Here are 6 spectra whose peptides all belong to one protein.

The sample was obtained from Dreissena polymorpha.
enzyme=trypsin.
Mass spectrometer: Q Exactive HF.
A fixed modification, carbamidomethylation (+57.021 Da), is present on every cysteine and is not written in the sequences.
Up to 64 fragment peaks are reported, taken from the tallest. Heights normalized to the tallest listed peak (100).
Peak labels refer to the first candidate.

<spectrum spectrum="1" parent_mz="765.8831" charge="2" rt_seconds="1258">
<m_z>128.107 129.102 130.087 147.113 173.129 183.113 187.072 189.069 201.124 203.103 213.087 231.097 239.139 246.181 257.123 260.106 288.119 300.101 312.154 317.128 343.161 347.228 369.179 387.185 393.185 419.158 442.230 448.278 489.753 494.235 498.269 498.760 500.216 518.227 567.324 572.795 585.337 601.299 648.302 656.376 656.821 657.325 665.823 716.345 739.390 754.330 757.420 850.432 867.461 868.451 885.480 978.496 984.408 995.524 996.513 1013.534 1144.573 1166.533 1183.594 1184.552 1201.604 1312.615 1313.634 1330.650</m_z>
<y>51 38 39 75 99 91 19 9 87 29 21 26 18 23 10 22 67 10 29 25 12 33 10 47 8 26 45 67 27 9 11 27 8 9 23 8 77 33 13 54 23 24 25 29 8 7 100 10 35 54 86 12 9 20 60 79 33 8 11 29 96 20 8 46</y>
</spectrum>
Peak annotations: 129.102 = y1-H2O, 130.087 = y1-NH3, 147.113 = y1, 173.129 = a2, 183.113 = b2-H2O, 187.072 = int EG, 189.069 = int GM, 201.124 = b2, 203.103 = int TT, 213.087 = int TE-H2O, 231.097 = int TE, 246.181 = y2, 257.123 = int QQ, 260.106 = int MQ, 288.119 = int TEG, 312.154 = b3-H2O, 317.128 = int GMQ, 347.228 = y3, 369.179 = b4-H2O, 387.185 = b4, 419.158 = int TEGM, 448.278 = y4, 498.269 = y9-H2O++, 498.760 = y9-NH3++, 500.216 = b5-H2O, 518.227 = b5, 567.324 = y5-H2O, 572.795 = y10++, 585.337 = y5, 601.299 = y11++, 656.376 = y6, 656.821 = y12-H2O++, 657.325 = y12-H2O++ isotope, 665.823 = y12++, 716.345 = y13++, 757.420 = y7, 867.461 = y8-H2O, 868.451 = y8-NH3, 885.480 = y8, 995.524 = y9-H2O, 996.513 = y9-NH3, 1013.534 = y9, 1144.573 = y10, 1166.533 = b11-H2O, 1183.594 = y11-H2O, 1184.552 = b11, 1201.604 = y11, 1312.615 = y12-H2O, 1313.634 = y12-NH3, 1330.650 = y12
Best match: VTEGMQQTAHTTVK
Reliability: 99%

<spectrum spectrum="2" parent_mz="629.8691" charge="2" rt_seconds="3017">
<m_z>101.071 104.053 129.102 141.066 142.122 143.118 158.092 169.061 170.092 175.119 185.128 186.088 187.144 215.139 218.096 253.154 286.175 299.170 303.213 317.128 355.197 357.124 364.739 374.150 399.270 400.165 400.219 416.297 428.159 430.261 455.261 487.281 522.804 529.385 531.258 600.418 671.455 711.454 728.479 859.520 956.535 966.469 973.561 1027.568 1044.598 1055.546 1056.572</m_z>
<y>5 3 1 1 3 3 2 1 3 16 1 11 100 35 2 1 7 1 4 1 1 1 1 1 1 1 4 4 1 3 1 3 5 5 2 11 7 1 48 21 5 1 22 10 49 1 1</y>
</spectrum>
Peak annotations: 104.053 = immonium M, 158.092 = y1-NH3, 175.119 = y1, 185.128 = int IA, 186.088 = int AN, 187.144 = a2, 215.139 = b2, 286.175 = b3, 299.170 = int IAN, 303.213 = y2, 317.128 = int ANM, 364.739 = y7++, 374.150 = int ANMG, 399.270 = y3-NH3, 400.219 = b4, 416.297 = y3, 430.261 = y8++, 487.281 = y9++, 522.804 = y10++, 529.385 = y4, 531.258 = b5, 600.418 = y5, 671.455 = y6, 711.454 = y7-NH3, 728.479 = y7, 859.520 = y8, 956.535 = b10, 973.561 = y9, 1027.568 = y10-NH3, 1044.598 = y10
Best match: TIANMGAALIKR
Reliability: 99%

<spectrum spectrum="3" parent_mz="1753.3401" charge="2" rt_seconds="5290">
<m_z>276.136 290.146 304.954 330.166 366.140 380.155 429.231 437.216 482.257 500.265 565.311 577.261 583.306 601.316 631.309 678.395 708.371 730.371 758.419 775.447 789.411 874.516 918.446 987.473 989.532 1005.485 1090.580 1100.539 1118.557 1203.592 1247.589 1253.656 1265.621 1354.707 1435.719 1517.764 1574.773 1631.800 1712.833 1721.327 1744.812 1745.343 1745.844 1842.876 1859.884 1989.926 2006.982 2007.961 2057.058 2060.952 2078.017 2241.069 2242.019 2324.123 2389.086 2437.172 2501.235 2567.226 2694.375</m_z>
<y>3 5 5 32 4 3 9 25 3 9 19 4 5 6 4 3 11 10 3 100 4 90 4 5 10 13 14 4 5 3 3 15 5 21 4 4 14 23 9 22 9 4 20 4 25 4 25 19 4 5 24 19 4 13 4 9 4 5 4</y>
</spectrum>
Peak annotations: 276.136 = int FQ, 290.146 = y2, 330.166 = b3, 429.231 = b4, 437.216 = y3, 482.257 = b5-H2O, 500.265 = b5, 565.311 = y4, 583.306 = b6-H2O, 601.316 = b6, 678.395 = y5, 730.371 = b7-H2O, 758.419 = y6-NH3, 775.447 = y6, 874.516 = y7, 987.473 = b9-H2O, 989.532 = y8, 1005.485 = b9, 1090.580 = y9, 1118.557 = b10, 1247.589 = b11-H2O, 1253.656 = y10, 1265.621 = b11, 1354.707 = y11, 1435.719 = b13-CH4SO, 1517.764 = y12, 1574.773 = y13, 1631.800 = y14, 1721.327 = p-CH4SO++, 1744.812 = p-NH3++, 1745.844 = y15, 1842.876 = y16-NH3, 1859.884 = y16, 1989.926 = y17-NH3, 2006.982 = y17, 2060.952 = y18-NH3, 2078.017 = y18, 2241.069 = y19, 2437.172 = y21-CH4SO
Best match: SELVATFQELM[+15.9949]YAFNNGGYTYTDVPIKFDR
Reliability: 99%

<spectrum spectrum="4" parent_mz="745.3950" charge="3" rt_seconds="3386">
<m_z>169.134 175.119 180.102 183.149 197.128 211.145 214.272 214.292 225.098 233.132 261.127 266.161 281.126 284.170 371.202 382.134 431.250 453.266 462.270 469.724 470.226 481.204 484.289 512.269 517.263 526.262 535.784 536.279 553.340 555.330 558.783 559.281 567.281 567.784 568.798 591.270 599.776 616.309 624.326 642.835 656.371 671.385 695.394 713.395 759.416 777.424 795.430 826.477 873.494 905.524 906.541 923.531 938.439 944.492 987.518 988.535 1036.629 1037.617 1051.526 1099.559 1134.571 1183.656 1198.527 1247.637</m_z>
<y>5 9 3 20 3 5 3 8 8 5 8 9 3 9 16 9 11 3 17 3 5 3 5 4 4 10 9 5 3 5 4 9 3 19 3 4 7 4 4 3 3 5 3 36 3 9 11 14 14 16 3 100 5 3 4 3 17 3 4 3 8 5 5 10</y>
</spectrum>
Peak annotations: 183.149 = int LP-CO, 211.145 = int LP, 225.098 = int SH, 233.132 = int M[+15.9949]L-CO, 261.127 = int M[+15.9949]L, 266.161 = y2-H2O, 284.170 = y2, 371.202 = y3, 453.266 = y9-H2O++, 462.270 = y9++, 469.724 = b8++, 484.289 = y4, 517.263 = b9-H2O++, 526.262 = b9++, 555.330 = y5, 559.281 = b5-NH3, 591.270 = b10-NH3++, 599.776 = b10++, 656.371 = y6, 695.394 = y7-H2O, 713.395 = y7, 826.477 = y8, 905.524 = y9-H2O, 923.531 = y9, 938.439 = b8, 1036.629 = y10, 1051.526 = b9, 1183.656 = y11
Best match: KKGDFNTM[+15.9949]LM[+15.9949]LPLGTALSHK
Reliability: 99%

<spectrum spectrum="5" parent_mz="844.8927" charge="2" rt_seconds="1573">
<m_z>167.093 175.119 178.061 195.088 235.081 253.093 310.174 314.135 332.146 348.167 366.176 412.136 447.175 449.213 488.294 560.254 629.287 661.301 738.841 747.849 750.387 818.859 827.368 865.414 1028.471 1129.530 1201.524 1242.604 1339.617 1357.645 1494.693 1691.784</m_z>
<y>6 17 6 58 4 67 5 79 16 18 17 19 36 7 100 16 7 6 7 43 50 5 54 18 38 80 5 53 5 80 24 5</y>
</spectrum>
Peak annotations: 167.093 = a2, 175.119 = y1, 195.088 = b2, 253.093 = int HD, 314.135 = b3-H2O, 332.146 = b3, 366.176 = int HDI, 447.175 = b4, 488.294 = y4, 560.254 = b5, 661.301 = b6, 738.841 = y12-H2O++, 747.849 = y12++, 750.387 = y6, 865.414 = y7, 1028.471 = y8, 1129.530 = y9, 1242.604 = y10, 1339.617 = y11-H2O, 1357.645 = y11, 1494.693 = y12
Best match: GHHDITYDFDGKQR
Reliability: 99%

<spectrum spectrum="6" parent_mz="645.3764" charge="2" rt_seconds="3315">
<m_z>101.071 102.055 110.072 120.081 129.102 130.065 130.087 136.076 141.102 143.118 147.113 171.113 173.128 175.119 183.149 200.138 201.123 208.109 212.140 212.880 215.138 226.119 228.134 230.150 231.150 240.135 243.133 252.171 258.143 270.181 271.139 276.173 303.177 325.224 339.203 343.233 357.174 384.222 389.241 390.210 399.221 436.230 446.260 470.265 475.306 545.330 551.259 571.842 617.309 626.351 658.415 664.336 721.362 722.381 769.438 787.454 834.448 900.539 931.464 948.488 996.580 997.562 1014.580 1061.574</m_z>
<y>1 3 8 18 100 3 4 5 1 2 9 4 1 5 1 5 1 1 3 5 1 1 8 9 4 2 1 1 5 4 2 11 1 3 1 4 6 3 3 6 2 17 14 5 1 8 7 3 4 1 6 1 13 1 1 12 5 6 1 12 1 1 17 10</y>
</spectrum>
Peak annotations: 102.055 = immonium E, 120.081 = immonium F, 129.102 = y1-H2O, 130.087 = y1-NH3, 147.113 = y1, 258.143 = y2-H2O, 270.181 = int LVG, 276.173 = b2, 357.174 = int NIE, 389.241 = y3, 390.210 = b3, 399.221 = int ELVG, 446.260 = y4, 545.330 = y5, 571.842 = y10++, 658.415 = y6, 769.438 = y7-H2O, 787.454 = y7, 900.539 = y8, 996.580 = b9-H2O, 997.562 = b9-NH3
Best match: FKNIELVGLEK
Reliability: 99%

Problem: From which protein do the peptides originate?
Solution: Vitellogenin domain-containing protein (DPMN_192633, A0A9D4BFA6).